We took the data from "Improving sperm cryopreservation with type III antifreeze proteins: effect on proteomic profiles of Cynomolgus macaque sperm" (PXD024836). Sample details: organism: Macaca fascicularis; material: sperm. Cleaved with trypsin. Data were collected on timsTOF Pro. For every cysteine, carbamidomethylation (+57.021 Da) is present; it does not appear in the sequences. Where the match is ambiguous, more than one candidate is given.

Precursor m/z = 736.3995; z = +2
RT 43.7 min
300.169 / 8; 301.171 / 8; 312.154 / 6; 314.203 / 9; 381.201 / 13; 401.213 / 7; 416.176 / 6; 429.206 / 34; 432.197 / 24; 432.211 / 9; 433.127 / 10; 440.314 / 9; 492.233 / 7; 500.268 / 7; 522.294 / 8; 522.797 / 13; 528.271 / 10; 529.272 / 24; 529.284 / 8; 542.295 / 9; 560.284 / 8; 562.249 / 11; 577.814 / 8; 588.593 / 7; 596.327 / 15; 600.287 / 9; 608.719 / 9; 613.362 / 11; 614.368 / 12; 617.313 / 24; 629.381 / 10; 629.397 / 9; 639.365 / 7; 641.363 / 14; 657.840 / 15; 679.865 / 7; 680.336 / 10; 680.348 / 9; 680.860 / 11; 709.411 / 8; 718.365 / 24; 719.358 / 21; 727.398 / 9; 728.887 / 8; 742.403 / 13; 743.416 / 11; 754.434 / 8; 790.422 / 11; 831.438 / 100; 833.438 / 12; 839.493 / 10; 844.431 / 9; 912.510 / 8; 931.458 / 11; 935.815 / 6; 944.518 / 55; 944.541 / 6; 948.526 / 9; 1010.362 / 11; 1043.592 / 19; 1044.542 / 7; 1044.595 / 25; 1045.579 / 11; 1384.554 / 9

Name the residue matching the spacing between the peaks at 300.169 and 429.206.
The residue mass of glutamate (E) is 129.043, which matches the gap of 129.037.

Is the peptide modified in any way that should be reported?
None to report.

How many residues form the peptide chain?
The peptide has 12 residues.

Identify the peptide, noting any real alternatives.
LWEVLLTGKPCR (high, 99%)

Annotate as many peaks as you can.
300.169 (b2); 401.213 (a3); 429.206 (b3); 432.197 (y3); 522.294 (y9(2+)); 528.271 (b4); 560.284 (y4); 577.814 (y10-H2O(2+)); 600.287 (y5-NH3); 613.362 (a5); 617.313 (y5); 641.363 (b5); 679.865 (y11(2+)); 718.365 (y6); 727.398 (precursor-H2O(2+)); 754.434 (b6); 831.438 (y7); 912.510 (b8); 944.541 (y8); 1043.592 (y9)